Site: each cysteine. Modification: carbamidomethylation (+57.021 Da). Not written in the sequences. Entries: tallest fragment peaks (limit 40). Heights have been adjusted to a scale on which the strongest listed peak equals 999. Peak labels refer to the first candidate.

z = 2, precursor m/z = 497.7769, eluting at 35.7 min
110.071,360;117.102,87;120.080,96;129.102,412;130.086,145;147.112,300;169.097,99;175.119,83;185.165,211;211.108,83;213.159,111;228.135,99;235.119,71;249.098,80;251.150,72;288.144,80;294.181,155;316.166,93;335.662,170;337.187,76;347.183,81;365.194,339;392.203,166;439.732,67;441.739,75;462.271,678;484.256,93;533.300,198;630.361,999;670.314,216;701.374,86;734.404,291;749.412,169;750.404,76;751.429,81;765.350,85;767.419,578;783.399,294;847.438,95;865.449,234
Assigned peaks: y1 +K at 147.11, y2 +F at 294.18, y4 +PA at 462.27, y6 +PA at 630.36, y7 +H at 767.42, b2 +VQ at 228.14, b3 +H at 365.19, b7 at 701.37, y1-H2O at 129.10, y1-NH3 at 130.09, y8-NH3++ at 439.73, b2-NH3 at 211.11, b3-H2O at 347.18, int(PA) at 169.10, int(HP) at 235.12, int(PAF) at 316.17, int(PAPA) at 337.19, int(PAPAF) at 484.26, H immonium at 110.07, F immonium at 120.08
Possible peptides:
1) VQHPAPAFK (secure, 99%)
Chemical formula: C47H71N13O11
Calculated monoisotopic mass: 993.5396 Da
Precursor error: -0.4 ppm
Bond coverage: 5 of 8
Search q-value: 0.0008
Source protein: thioredoxin-dependent peroxiredoxin (g.38126, A0A1B6FW33)
Stretches of unproven order: V1-Q2, P4-A5, P6-A7

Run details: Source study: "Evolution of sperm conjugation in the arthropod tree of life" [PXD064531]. Sample conditions: organism: Cuerna striata; material: spermatostyles (pooled from several males); extract: SDS-PAGE gel slice, in-gel tryptic digest; fraction: gel slice 3. Proteolytic enzyme: trypsin. For these measurements the instrument was Orbitrap Fusion Lumos.